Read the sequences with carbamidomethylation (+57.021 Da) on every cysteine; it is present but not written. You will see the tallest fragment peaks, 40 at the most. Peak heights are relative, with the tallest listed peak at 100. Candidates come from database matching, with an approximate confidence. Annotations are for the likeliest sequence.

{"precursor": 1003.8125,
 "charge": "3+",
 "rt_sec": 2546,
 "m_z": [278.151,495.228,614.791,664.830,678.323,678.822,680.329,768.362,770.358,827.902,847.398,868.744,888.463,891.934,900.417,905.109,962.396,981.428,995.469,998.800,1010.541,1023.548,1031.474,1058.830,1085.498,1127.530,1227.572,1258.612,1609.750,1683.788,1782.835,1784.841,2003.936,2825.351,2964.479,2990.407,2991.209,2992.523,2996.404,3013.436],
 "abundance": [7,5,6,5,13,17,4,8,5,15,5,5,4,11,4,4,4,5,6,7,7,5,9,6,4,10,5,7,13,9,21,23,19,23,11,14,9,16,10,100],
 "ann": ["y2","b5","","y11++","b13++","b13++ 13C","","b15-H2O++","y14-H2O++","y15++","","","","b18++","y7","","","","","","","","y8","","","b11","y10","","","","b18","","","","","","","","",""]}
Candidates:
* NAHATPTPAHEIDPTGATPVMAQFFEMK [90%]
PTMs: none
Mass error: -0.1 ppm
Backbone bonds with an ion: 8 of 27
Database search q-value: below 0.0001
Protein: DNA mismatch repair protein MutS (mutS, Q9AC54)
Neutral mass: 3008.416 Da
Order not fixed by the main ion series: N1-T5, P6-E11, I12-D13, P14-A17, P19-V20, A22-E26, M27-K28

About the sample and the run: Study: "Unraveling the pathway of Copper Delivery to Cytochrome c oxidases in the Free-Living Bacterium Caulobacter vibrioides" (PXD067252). Species: Caulobacter vibrioides NA1000. Sample details: strain: NA1000; material: whole cells. Proteolytic enzyme: trypsin. Analysis was carried out on timsTOF Pro.